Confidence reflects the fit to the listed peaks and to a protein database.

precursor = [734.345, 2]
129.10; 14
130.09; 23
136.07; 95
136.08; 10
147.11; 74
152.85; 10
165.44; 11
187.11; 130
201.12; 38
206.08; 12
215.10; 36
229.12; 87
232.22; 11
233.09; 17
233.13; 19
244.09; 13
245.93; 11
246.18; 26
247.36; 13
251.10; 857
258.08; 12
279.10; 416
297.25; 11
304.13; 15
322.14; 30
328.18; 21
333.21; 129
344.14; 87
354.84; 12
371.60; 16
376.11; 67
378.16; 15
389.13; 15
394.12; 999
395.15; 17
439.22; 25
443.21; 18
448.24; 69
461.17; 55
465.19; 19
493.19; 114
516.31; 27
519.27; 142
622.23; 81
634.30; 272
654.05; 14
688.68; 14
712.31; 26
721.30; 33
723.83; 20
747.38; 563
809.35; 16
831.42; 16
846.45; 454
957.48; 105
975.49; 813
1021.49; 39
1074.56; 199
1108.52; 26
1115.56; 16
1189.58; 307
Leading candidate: DYDVEVLDADSVK (prob. 99%)
Chemical formula: C63H98N14O26; Monoisotopic mass: 1466.6777 Da; Explained intensity: 92%; Cleavages seen: 11 of 12; Residues the ladder does not order: D1-Y2
Assignments:
ion	m/z
y1-H2O	129.10
y1-NH3	130.09
imm. Y	136.07
y1	147.11
internal SV	187.11
internal VE-CO	201.12
internal DV	215.10
internal VE	229.12
y2	246.18
a2	251.10
b2	279.10
internal VEV	328.18
y3	333.21
internal DVE	344.14
b3-H2O	376.11
internal YDV	378.16
internal DADS	389.13
b3	394.12
internal DVEV	443.21
y4	448.24
a4	465.19
b4	493.19
y5	519.27
b5	622.23
y6	634.30
b6	721.30
y7	747.38
y8	846.45
y9-H2O	957.48
y9	975.49
y10	1074.56
y11	1189.58

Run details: Organism(s): Arabidopsis thaliana. Sample conditions: strain: Col-0; extract: anti-YFP co-immunoprecipitate. Cleavage enzyme: trypsin. MS used: Q Exactive. Fragment m/z values are singly charged equivalents where a charge could be assigned, and as recorded otherwise.